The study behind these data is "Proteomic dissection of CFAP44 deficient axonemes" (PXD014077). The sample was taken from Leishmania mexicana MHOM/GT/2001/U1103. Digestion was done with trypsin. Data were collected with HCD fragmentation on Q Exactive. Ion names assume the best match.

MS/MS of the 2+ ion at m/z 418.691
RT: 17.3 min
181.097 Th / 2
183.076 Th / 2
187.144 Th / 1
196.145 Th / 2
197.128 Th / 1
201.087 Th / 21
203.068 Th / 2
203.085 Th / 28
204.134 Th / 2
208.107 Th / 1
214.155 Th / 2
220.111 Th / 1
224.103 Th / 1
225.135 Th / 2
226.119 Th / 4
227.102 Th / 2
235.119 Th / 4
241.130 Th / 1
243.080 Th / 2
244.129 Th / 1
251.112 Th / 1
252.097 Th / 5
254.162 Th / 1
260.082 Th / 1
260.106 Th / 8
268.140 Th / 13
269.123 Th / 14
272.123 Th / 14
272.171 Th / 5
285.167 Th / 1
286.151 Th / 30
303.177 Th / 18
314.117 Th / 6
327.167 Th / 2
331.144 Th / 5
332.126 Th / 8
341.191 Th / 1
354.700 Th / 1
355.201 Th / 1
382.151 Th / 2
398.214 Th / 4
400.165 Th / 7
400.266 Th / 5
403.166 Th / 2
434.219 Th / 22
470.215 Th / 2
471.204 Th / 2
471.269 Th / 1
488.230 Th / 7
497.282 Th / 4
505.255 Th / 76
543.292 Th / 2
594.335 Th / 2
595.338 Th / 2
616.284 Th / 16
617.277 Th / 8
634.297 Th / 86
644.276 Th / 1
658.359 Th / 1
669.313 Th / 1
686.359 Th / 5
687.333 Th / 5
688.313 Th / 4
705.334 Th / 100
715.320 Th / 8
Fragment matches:
mz,ion
303.177,y2 +QR
434.219,y3 +M
505.255,y4 +A
634.297,y5 +E
705.334,y6 +A
203.085,b2 +MA
332.126,b3 +E
403.166,b4 +A
285.167,y2-H2O
286.151,y2-NH3
488.230,y4-NH3
616.284,y5-H2O
688.313,y6-NH3
314.117,b3-H2O
183.076,internal AE-H2O
201.087,internal AE
260.106,internal MQ
272.123,internal AEA
331.144,internal AMQ
Likeliest peptide: MAEAMQR [99%]
Formula: C32H57N11O11S2
Theoretical neutral mass: 835.3680 Da
Bonds covered: 5 of 6
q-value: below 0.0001
Protein: Uncharacterized protein (LMXM_30_1680, E9B1W8)
Protein's organism: Leishmania mexicana
Neutral mass: 835.367 Da
Residues the ladder does not order: Q6-R7